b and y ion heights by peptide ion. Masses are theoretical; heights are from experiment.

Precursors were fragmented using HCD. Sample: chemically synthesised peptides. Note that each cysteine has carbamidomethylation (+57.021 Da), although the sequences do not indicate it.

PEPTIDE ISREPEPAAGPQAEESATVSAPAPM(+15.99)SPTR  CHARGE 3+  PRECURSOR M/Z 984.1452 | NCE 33
175.119	3	y1
201.123	4	b2
276.167	1	y2
352.673	21	y6++
357.224	6	b3
373.219	7	y3
388.192	2	y7++
405.211	1	b7++
436.718	13	y8++
440.730	1	b8++
460.251	7	y4
472.237	3	y9++
476.248	1	b9++
486.267	11	b4
504.759	3	b10++
553.285	2	b11++
583.320	2	b5
607.287	1	y5
617.315	9	b12++
652.833	12	b13++
694.846	1	y14++
704.340	21	y6
712.362	42	b6
717.355	8	b14++
775.377	5	y7
781.876	7	b15++
825.392	5	b16++
860.910	4	b17++
872.429	100	y8
880.452	21	b8
911.434	4	b18++
943.467	21	y9
951.489	32	b9
960.969	2	b19++
1004.485	1	b20++
1008.511	20	b10
1030.499	46	y10
1040.003	1	b21++
1105.564	1	b11
1129.567	11	y11
1230.615	11	y12
1233.622	9	b12
1301.652	4	y13
1304.659	6	b13
1388.684	4	y14
1433.702	6	b14
1517.726	2	y15
1562.745	4	b15
1646.769	1	y16
1649.777	1	b16
1720.814	1	b17
1821.861	1	b18

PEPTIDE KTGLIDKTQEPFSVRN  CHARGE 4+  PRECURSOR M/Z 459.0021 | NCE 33
133.061	86	y1
194.619	1	y3++
230.150	4	b2
238.135	3	y4++
257.173	1	b5++
287.171	4	b3
289.162	11	y2
311.669	1	y5++
314.687	1	b6++
329.194	1	b9+++
360.195	15	y6++
372.208	1	b10+++
388.230	18	y3
400.255	29	b4
429.258	2	b8++
453.582	1	b12+++
475.262	100	y4
493.287	9	b9++
513.340	12	b5
557.809	22	b10++
606.335	8	b11++
622.331	22	y5
628.366	9	b6
660.831	1	y11++
679.869	1	b12++
719.383	12	y6
756.461	2	b7
857.509	1	b8
985.568	1	b9

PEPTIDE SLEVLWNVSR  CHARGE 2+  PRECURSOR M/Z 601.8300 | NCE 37
175.119	17	y1
201.123	100	b2
262.151	12	y2
330.166	62	b3
331.174	5	y5++
361.219	10	y3
429.234	12	b4
475.262	39	y4
661.342	92	y5
774.426	92	y6
873.494	61	y7
1002.537	58	y8

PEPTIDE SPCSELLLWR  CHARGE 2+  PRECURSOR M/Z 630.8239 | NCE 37
175.119	46	y1
185.092	20	b2
345.123	22	b3
361.198	27	y2
432.155	1	b4
474.282	32	y3
561.197	2	b5
587.366	38	y4
700.450	49	y5
829.493	35	y6
916.525	99	y7
1076.556	100	y8
1173.609	2	y9

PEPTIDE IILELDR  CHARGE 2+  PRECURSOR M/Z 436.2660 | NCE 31
175.119	17	y1
227.175	15	b2
290.146	2	y2
323.182	1	y5++
340.259	1	b3
379.724	1	y6++
403.230	13	y3
469.302	1	b4
532.273	19	y4
645.357	100	y5
758.441	16	y6

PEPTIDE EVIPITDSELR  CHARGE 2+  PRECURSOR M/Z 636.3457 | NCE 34
175.119	5	y1
229.118	42	b2
288.203	7	y2
342.202	2	b3
417.246	1	y3
465.748	23	y8++
504.278	13	y4
522.290	2	y9++
619.305	5	y5
720.352	39	y6
833.436	13	y7
930.489	100	y8
1043.573	5	y9

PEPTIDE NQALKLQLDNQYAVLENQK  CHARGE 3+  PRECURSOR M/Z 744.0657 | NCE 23
147.113	6	y1
243.109	61	b2
314.146	19	b3
389.214	21	y3
427.230	12	b4
482.759	7	y8++
518.257	28	y4
569.814	7	b10++
631.341	58	y5
633.844	70	b11++
668.409	5	b6
715.375	40	b12++
730.409	53	y6
750.894	23	b13++
796.468	7	b7
800.428	21	b14++
801.446	100	y7
838.436	4	y14++
902.484	15	y15++
909.552	10	b8
959.026	29	y16++
964.510	65	y8
994.544	61	y17++
1024.579	24	b9
1092.568	5	y9
1138.621	6	b10

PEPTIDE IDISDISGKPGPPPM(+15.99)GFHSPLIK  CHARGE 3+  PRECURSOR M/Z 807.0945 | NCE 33
147.113	55	y1
187.144	13	y3++
229.118	100	b2
260.197	25	y2
342.202	23	b3
429.234	14	b4
470.334	36	y4
544.261	30	b5
557.366	13	y5
620.331	10	y11++
668.858	22	y12++
697.368	12	y13++
745.895	38	y14++
801.399	10	b8
838.453	12	y16++
881.969	21	y17++
938.511	20	y18++
975.475	14	b19++
996.025	13	y19++
1039.541	26	y20++
1153.596	16	y22++
1239.655	13	y11
1490.782	32	y14

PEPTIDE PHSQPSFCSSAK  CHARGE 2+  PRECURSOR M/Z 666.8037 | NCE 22
147.113	4	y1
235.119	100	b2
322.151	13	b3
450.210	36	b4
618.277	71	y11++
883.398	57	y8
1011.456	18	y9
1098.488	84	y10

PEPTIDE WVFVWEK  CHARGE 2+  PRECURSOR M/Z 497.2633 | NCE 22
147.113	5	y1
286.155	31	b2
561.303	7	y4
708.372	100	y5
807.440	15	y6
847.414	5	b6

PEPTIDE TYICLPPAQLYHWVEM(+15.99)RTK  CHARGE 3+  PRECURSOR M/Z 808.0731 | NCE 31
147.113	2	y1
265.118	27	b2
378.202	5	b3
390.208	4	y6++
538.233	5	b4
633.308	2	y9++
651.317	2	b5
680.340	2	y5
779.408	4	y6
822.406	8	b13++
837.925	8	y13++
886.451	100	y14++
942.993	12	y15++
965.487	3	y7
1023.008	12	y16++
1079.550	7	y17++
1102.546	4	y8
1265.609	2	y9
1674.842	2	y13

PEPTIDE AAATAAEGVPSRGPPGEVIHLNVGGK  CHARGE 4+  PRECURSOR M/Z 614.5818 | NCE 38
131.081	1	y3++
143.081	100	b2
147.113	9	y1
204.134	9	y2
214.119	28	b3
261.156	23	y3
315.166	19	b4
360.224	15	y4
362.709	27	y7++
386.203	6	b5
419.251	8	y8++
457.241	6	b6
468.785	3	y9++
474.267	34	y5
571.985	17	y17+++
587.351	30	y6
605.008	2	y18+++
610.343	1	y12++
624.015	4	y19+++
658.870	1	y13++
661.353	3	b21+++
667.029	4	y20+++
687.380	1	y14++
690.708	3	y21+++
714.387	2	y22+++
724.410	32	y7
751.398	1	b24+++
765.431	2	y15++
808.947	3	y16++
837.494	12	y8
857.473	72	y17++
907.008	3	y18++
935.518	22	y19++
991.526	7	b21++
1000.040	9	y20++
1035.558	7	y21++
1071.077	2	y22++
1122.627	2	y11
1219.679	2	y12
1316.732	1	y13
1373.754	1	y14

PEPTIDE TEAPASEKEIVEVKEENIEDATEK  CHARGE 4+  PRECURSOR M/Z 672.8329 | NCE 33
147.113	33	y1
231.098	100	b2
276.155	18	y2
302.135	40	b3
377.203	20	y3
448.240	39	y4
557.257	2	b6
563.267	24	y5
653.312	29	y11++
692.310	43	y6
702.846	30	y12++
767.368	7	y13++
771.376	4	b21+++
805.394	19	y7
814.394	4	b8
816.902	9	y14++
820.078	19	y22+++
873.444	6	y15++
919.437	23	y8
942.465	6	b17++
943.437	5	b9
1048.479	21	y9
1177.522	39	y10
1305.617	12	y11
1404.685	5	y12
1533.728	4	y13

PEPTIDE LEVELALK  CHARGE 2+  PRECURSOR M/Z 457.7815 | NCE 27
147.113	4	y1
243.134	49	b2
260.197	6	y2
287.184	1	y5++
331.234	7	y3
336.718	2	y6++
342.202	5	b3
444.318	10	y4
471.245	1	b4
573.361	19	y5
584.329	1	b5
655.366	2	b6
672.429	100	y6
801.472	38	y7